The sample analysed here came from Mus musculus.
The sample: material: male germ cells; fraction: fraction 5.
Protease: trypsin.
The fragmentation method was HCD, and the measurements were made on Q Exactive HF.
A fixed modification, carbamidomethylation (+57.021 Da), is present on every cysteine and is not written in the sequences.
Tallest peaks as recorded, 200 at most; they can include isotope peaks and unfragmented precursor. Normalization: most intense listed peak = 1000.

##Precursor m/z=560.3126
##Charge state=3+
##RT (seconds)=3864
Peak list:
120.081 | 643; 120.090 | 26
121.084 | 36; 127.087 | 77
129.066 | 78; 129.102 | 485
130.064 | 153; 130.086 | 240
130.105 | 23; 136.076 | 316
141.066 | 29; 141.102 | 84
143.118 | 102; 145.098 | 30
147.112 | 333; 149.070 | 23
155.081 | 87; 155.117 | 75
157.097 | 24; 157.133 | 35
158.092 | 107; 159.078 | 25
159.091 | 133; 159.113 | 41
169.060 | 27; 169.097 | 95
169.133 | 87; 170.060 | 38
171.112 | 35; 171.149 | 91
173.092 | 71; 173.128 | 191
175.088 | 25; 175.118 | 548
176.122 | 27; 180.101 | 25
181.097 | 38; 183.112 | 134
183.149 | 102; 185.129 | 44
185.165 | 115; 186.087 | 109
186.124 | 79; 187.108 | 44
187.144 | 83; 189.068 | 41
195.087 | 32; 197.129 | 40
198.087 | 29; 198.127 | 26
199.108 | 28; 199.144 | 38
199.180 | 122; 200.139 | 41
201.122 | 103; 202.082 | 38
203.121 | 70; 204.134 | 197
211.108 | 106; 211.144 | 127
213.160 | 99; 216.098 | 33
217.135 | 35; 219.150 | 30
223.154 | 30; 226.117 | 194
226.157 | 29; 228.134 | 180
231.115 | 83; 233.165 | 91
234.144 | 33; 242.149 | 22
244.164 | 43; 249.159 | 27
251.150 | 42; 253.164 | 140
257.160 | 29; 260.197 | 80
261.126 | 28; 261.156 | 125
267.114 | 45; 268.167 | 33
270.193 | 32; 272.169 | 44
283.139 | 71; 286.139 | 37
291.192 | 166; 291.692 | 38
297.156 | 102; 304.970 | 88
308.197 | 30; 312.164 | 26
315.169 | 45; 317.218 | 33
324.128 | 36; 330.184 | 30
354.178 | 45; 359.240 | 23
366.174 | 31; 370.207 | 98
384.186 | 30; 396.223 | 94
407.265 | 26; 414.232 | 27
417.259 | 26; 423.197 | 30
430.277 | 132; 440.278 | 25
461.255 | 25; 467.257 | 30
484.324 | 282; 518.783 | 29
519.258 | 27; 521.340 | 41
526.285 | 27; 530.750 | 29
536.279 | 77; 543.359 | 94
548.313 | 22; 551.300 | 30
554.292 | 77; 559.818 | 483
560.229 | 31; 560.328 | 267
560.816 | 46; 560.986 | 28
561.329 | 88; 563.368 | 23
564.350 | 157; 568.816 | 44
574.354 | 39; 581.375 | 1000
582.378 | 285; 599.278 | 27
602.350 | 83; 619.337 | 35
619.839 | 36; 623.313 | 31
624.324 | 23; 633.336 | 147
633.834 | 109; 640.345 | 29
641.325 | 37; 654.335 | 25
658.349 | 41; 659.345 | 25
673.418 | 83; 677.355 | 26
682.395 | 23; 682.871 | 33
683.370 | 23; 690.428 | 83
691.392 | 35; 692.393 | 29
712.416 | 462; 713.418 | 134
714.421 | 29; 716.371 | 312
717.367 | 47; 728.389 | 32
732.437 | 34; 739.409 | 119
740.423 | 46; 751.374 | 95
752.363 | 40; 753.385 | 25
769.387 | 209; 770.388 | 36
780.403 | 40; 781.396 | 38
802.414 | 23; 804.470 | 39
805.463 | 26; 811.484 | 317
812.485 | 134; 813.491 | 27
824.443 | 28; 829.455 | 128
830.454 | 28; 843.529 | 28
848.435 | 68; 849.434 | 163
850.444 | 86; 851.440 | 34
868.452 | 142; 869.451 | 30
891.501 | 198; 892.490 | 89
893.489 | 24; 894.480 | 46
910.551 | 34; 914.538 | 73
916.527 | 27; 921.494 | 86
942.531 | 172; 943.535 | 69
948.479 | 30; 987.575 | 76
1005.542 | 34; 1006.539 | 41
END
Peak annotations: 175.118 = y1+, 484.324 = y4+, 581.375 = y5+, 291.192 = y5++, 712.416 = y6+, 811.484 = y7+, 910.551 = y8+, 171.112 = b2+, 268.167 = b3+, 396.223 = b4+, 467.257 = b5+, 554.292 = b6+, 641.325 = b7+, 769.387 = b8+, 868.452 = b9+, 158.092 = y1-NH3+, 257.160 = y2-NH3+, 564.350 = y5-NH3+, 536.279 = b6-H2O+, 623.313 = b7-H2O+, 751.374 = b8-H2O+, 752.363 = b8-NH3+, 143.118 = a2+, 283.139 = internal GPQ, 297.156 = internal PQA, 308.197 = internal PPL, 330.184 = internal VVM, 354.178 = internal GPQA, 384.186 = internal PQAS, 407.265 = internal PPLV, 414.232 = internal SQVV, 599.278 = internal PQASSQ, 176.122 = y1+ M+1, 291.692 = y5++ M+1, 582.378 = y5+ M+1, 713.418 = y6+ M+1, 714.421 = y6+ M+2, 770.388 = b8+ M+1, 812.485 = y7+ M+1, 813.491 = y7+ M+2, 869.451 = b9+ M+1
Sequence: LGPQASSQVVMPPLVR, near certain
Modified residues: none
Formula: C74H127N21O21S
Monoisotopic mass: 1677.9236 Da
Error: -4.5 ppm
Taxon: Mus musculus
Measured neutral mass: 1677.916 Da